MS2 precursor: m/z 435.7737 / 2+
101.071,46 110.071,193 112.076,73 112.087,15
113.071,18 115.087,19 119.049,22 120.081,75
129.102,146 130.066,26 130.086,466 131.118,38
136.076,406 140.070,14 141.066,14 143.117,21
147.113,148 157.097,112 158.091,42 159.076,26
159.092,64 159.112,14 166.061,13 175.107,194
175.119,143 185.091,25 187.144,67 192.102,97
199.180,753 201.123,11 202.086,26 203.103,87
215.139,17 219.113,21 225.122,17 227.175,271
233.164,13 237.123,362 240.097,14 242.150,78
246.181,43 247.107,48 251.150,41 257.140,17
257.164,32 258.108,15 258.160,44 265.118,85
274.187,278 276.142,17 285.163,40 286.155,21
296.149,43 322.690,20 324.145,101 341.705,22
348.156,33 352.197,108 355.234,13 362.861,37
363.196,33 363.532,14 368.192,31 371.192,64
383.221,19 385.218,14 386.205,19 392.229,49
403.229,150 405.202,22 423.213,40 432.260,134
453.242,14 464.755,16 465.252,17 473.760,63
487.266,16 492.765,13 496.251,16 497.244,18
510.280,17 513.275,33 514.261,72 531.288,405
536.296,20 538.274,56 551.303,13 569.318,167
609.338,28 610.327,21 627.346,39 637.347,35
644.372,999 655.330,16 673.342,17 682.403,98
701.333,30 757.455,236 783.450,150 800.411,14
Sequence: ILLQDLR
Confidence: fairly confident
Mass error: -0.7 ppm | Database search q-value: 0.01 | Measured neutral mass: 869.533 Da | Residues the ladder does not order: D5-L6
Assigned peaks: y1 = 175.119, y3 = 403.229, y4 = 531.288, y5 = 644.372, y5 2+ = 322.690, y6 = 757.455, b2 = 227.175, y1-NH3 = 158.091, y3-H2O = 385.218, y3-NH3 = 386.205, y4-H2O = 513.275, y4-NH3 = 514.261, y4-H2O 2+ = 257.140, y5-NH3 = 627.346, a2 = 199.180, internal LLQ = 355.234, immonium Q = 101.071, immonium R-NH3 = 112.087

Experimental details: Sample organism: Drosophila melanogaster. Enzyme used for proteolysis: trypsin. Instrument = Q Exactive; fragmentation = HCD.